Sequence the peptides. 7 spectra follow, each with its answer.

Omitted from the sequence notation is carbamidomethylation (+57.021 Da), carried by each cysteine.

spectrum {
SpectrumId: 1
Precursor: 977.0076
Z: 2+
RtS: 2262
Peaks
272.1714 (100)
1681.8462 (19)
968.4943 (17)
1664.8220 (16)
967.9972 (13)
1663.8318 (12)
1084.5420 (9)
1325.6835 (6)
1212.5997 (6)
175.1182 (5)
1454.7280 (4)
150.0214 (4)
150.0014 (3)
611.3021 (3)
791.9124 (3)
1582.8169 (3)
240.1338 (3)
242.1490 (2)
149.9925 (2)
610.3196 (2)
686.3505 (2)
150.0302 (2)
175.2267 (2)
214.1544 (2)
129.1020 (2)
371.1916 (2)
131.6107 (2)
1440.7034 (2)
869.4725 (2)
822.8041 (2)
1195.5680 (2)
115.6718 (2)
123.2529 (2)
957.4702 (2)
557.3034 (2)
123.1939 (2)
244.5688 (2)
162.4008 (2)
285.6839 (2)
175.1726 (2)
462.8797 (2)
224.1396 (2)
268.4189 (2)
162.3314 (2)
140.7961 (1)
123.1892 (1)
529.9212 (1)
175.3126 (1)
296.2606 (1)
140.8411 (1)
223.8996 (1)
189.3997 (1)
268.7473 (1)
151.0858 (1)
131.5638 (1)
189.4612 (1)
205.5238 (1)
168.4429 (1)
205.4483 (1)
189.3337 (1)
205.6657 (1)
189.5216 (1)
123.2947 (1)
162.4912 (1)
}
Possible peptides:
* QLEKELQGQNVEAVDPR (99%)
Peak identities: 175.1182 = y1, 272.1714 = y2, 557.3034 = y5, 686.3505 = y6, 1084.5420 = y10, 1212.5997 = y11, 1325.6835 = y12, 1454.7280 = y13, 1582.8169 = y14, 791.9124 = y14^2+, 242.1490 = b2, 371.1916 = b3, 869.4725 = b7, 1681.8462 = b15, 1195.5680 = y11-17, 224.1396 = b2-18, 610.3196 = b5-18, 611.3021 = b5-17, 1663.8318 = b15-18, 1664.8220 = b15-17, 214.1544 = a2, 967.9972 = p-18^2+, 968.4943 = p-17^2+

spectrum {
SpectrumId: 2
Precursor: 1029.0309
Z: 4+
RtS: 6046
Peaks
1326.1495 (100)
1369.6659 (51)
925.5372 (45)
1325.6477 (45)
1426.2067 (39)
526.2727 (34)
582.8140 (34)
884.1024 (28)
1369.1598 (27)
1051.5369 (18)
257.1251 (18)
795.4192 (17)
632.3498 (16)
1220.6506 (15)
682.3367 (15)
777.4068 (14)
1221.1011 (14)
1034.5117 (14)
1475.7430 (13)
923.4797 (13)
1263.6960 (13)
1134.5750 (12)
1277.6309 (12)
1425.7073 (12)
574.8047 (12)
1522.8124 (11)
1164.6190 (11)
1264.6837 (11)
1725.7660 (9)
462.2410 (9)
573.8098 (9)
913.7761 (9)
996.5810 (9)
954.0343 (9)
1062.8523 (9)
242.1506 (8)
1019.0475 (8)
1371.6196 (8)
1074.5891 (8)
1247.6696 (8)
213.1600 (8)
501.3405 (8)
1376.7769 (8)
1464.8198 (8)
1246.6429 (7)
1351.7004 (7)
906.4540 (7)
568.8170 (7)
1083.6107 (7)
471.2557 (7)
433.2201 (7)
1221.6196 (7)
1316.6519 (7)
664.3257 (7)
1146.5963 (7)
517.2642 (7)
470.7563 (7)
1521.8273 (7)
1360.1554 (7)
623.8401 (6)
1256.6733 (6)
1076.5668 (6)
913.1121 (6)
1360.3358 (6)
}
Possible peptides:
* QHALMTIQQLVLSPNGDDDMGTLLGLMHSAPPTELQLK (90%)
Peak identities: 501.3405 = y4, 925.5372 = y8, 996.5810 = y9, 1083.6107 = y10, 1351.7004 = y12, 1521.8273 = y14, 1019.0475 = y19^2+, 1076.5668 = y20^2+, 1325.6477 = y25^2+, 884.1024 = y25^3+, 1369.1598 = y26^2+, 913.1121 = y26^3+, 1425.7073 = y27^2+, 682.3367 = b6, 795.4192 = b7, 923.4797 = b8, 462.2410 = b8^2+, 1051.5369 = b9, 526.2727 = b9^2+, 1164.6190 = b10, 582.8140 = b10^2+, 1263.6960 = b11, 632.3498 = b11^2+, 1376.7769 = b12, 1360.1554 = y26-18^2+, 433.2201 = b4-17, 664.3257 = b6-18, 777.4068 = b7-18, 906.4540 = b8-17, 1034.5117 = b9-17, 517.2642 = b9-18^2+, 573.8098 = b10-18^2+, 623.8401 = b11-17^2+, 1316.6519 = b25-17^2+, 213.1600 = LV internal, 242.1506 = IQ internal, 257.1251 = QQ internal, 471.2557 = TIQQ internal, 1326.1495 = y25^2+ isotope, 1369.6659 = y26^2+ isotope, 1426.2067 = y27^2+ isotope

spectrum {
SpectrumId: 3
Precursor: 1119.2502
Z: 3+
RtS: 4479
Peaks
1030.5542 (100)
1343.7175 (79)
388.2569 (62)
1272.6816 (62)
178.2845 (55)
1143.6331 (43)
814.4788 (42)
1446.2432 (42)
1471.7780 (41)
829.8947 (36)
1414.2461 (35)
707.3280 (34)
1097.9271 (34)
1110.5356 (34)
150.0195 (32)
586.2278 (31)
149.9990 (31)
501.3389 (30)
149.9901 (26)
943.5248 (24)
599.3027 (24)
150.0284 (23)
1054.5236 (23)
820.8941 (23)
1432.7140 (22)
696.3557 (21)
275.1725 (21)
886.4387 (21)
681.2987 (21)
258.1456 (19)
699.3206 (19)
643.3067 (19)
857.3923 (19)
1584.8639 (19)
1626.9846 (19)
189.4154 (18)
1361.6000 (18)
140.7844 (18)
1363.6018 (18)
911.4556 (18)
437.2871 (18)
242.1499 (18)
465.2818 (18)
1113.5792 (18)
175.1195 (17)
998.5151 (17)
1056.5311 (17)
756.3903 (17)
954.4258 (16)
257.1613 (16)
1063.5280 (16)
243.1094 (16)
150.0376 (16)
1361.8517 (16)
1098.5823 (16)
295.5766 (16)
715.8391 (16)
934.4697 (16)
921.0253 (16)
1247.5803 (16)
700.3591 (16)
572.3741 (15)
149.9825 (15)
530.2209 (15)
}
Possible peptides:
* QMNQTLQDKTNQIDLLQAEISENQAIIQK (90%)
Peak identities: 275.1725 = y2, 388.2569 = y3, 501.3389 = y4, 572.3741 = y5, 814.4788 = y7, 943.5248 = y8, 1030.5542 = y9, 1143.6331 = y10, 1272.6816 = y11, 1343.7175 = y12, 1471.7780 = y13, 1584.8639 = y14, 715.8391 = b12^2+, 829.8947 = b14^2+, 886.4387 = b15^2+, 257.1613 = y2-18, 258.1456 = y2-17, 586.2278 = b5-17, 699.3206 = b6-17, 707.3280 = b12-17^2+, 820.8941 = b14-18^2+, 934.4697 = b16-17^2+, 1113.5792 = p-17^3+, 242.1499 = LQ internal, 243.1094 = NQ internal

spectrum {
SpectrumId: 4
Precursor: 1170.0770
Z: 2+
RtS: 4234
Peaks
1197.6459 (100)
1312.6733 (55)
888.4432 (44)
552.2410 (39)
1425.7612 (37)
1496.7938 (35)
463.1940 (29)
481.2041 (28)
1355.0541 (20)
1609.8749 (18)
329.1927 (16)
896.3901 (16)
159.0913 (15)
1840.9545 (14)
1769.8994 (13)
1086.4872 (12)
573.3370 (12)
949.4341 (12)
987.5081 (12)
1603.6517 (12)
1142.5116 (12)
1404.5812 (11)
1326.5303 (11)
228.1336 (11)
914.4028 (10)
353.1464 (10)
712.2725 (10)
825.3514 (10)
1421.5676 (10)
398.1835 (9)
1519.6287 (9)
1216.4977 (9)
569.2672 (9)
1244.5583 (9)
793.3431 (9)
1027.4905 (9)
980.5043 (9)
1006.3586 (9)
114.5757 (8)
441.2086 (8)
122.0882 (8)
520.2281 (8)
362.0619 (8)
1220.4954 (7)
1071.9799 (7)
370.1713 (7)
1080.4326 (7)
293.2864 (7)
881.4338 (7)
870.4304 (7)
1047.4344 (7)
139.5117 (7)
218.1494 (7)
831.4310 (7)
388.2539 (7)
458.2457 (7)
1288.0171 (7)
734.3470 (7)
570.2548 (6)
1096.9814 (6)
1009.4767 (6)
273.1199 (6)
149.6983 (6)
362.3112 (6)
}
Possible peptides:
* EPGSQACLAIDPLVGEEGGAAVAK (99%)
Peak identities: 218.1494 = y2, 388.2539 = y4, 573.3370 = y7, 831.4310 = y9, 888.4432 = y10, 987.5081 = y11, 1197.6459 = y13, 1312.6733 = y14, 1425.7612 = y15, 1496.7938 = y16, 1609.8749 = y17, 1769.8994 = y18, 1840.9545 = y19, 570.2548 = b6, 914.4028 = b9, 1027.4905 = b10, 1142.5116 = b11, 870.4304 = y10-18, 353.1464 = b4-18, 481.2041 = b5-18, 552.2410 = b6-18, 712.2725 = b7-18, 825.3514 = b8-18, 896.3901 = b9-18, 1009.4767 = b10-18, 273.1199 = GSQ internal, 370.1713 = PGSQ internal, 441.2086 = PGSQA internal, 458.2457 = CLAI internal

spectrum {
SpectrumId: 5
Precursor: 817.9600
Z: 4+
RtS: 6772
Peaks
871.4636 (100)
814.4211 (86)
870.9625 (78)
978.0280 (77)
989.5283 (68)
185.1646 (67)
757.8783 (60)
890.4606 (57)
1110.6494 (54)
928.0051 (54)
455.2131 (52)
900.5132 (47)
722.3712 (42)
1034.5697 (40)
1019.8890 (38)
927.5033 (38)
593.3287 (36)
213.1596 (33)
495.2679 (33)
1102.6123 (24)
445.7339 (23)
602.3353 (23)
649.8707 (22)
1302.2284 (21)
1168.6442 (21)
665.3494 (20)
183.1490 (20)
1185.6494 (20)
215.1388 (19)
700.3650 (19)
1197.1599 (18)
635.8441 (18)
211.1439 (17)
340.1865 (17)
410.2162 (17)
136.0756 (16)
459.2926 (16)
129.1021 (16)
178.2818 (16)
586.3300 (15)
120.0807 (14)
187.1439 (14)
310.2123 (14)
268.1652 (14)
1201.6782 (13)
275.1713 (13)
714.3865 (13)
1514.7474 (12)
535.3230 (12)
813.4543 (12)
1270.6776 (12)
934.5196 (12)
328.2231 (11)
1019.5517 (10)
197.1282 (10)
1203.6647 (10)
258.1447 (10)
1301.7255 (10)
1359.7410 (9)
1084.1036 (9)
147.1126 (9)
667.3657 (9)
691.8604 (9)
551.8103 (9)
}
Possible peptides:
* VIPLEDPLGPAVITLLLDECPLPTKDALQK (99%)
Peak identities: 147.1126 = y1, 275.1713 = y2, 459.2926 = y4, 900.5132 = y8, 1110.6494 = y10, 1270.6776 = y11, 635.8441 = y11^2+, 700.3650 = y12^2+, 1514.7474 = y13, 757.8783 = y13^2+, 814.4211 = y14^2+, 870.9625 = y15^2+, 927.5033 = y16^2+, 978.0280 = y17^2+, 1034.5697 = y18^2+, 1084.1036 = y19^2+, 1301.7255 = y24^2+, 1019.5517 = y28^3+, 213.1596 = b2, 310.2123 = b3, 667.3657 = b6, 934.5196 = b9, 1102.6123 = b11, 1201.6782 = b12, 129.1021 = y1-18, 258.1447 = y2-17, 185.1646 = a2, 813.4543 = p-18^4+, 183.1490 = IP-28 internal, 187.1439 = IT-28 internal, 197.1282 = IT-18 internal, 211.1439 = IP internal, 215.1388 = IT internal, 268.1652 = PLG internal, 328.2231 = ITL internal, 340.1865 = PLE internal, 455.2131 = PLED internal, 535.3230 = PLGPAV internal, 665.3494 = PLEDPL internal, 871.4636 = y15^2+ isotope, 928.0051 = y16^2+ isotope, 1302.2284 = y24^2+ isotope

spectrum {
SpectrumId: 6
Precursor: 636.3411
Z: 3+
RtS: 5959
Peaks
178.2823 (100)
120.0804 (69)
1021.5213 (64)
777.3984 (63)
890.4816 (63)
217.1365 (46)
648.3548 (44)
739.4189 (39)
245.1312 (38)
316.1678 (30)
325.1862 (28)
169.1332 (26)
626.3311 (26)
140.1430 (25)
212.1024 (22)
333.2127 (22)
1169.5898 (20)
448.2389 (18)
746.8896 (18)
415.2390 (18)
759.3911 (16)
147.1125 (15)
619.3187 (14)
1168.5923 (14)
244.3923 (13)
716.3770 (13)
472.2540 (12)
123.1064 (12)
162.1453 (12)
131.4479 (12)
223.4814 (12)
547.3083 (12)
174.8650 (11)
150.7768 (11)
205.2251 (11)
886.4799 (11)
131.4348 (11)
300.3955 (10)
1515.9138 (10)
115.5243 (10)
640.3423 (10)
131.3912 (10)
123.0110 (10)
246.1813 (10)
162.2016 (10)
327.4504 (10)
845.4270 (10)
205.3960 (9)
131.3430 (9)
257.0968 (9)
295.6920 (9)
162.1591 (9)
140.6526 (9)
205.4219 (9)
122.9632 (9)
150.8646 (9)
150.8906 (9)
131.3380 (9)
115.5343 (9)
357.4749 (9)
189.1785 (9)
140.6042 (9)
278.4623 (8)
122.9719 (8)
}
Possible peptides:
* LMAVPNLFMLETVDSVK (99%)
Peak identities: 147.1125 = y1, 246.1813 = y2, 333.2127 = y3, 448.2389 = y4, 547.3083 = y5, 648.3548 = y6, 777.3984 = y7, 890.4816 = y8, 1021.5213 = y9, 1168.5923 = y10, 746.8896 = y13^2+, 245.1312 = b2, 316.1678 = b3, 415.2390 = b4, 626.3311 = b6, 739.4189 = b7, 886.4799 = b8, 759.3911 = y7-18, 217.1365 = a2, 212.1024 = PN internal, 325.1862 = PNL internal, 472.2540 = PNLF internal, 716.3770 = PNLFML internal, 120.0804 = F immonium

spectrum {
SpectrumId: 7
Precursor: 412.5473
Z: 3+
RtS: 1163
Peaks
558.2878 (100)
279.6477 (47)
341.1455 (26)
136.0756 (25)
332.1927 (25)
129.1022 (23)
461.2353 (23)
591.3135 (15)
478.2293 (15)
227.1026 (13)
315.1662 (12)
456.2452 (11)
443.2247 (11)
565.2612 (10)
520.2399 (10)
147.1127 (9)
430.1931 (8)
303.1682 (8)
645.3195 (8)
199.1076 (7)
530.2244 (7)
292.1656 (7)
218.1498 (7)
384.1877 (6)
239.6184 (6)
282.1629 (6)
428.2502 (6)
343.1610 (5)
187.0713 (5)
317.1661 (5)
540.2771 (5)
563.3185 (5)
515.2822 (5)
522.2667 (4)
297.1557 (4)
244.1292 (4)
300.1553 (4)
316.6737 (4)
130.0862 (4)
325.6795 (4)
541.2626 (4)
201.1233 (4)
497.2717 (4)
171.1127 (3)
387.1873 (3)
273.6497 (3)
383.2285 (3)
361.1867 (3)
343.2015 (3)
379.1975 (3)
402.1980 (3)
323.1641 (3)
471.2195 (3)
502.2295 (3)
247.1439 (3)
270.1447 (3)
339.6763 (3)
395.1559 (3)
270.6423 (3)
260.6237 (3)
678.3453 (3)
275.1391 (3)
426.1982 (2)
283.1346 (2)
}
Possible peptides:
* YKADLSPENAK (99%)
Peak identities: 147.1127 = y1, 218.1498 = y2, 332.1927 = y3, 461.2353 = y4, 558.2878 = y5, 279.6477 = y5^2+, 645.3195 = y6, 323.1641 = y6^2+, 292.1656 = b2, 478.2293 = b4, 239.6184 = b4^2+, 591.3135 = b5, 678.3453 = b6, 339.6763 = b6^2+, 129.1022 = y1-18, 130.0862 = y1-17, 201.1233 = y2-17, 315.1662 = y3-17, 443.2247 = y4-18, 540.2771 = y5-18, 541.2626 = y5-17, 270.6423 = y5-18^2+, 275.1391 = b2-17, 379.1975 = b7-18^2+, 563.3185 = a5, 187.0713 = AD internal, 199.1076 = PE-28 internal, 227.1026 = PE internal, 300.1553 = ADL internal, 341.1455 = PEN internal, 387.1873 = ADLS internal, 428.2502 = KADL internal, 136.0756 = Y immonium

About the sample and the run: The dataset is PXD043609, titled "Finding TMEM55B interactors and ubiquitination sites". In terms of species, the sample is from Homo sapiens. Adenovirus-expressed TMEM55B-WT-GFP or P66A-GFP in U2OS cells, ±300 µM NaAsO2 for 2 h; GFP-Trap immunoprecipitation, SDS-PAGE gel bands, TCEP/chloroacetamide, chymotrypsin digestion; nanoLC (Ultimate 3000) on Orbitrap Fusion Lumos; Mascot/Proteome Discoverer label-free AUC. Recorded for this sample: strain: U2OS; material: cells; genotype: overexpression of TMEM55B-GFP; extract: GFP immunoprecipitation, gel bands. Instrument = Orbitrap Fusion Lumos; fragmentation = HCD.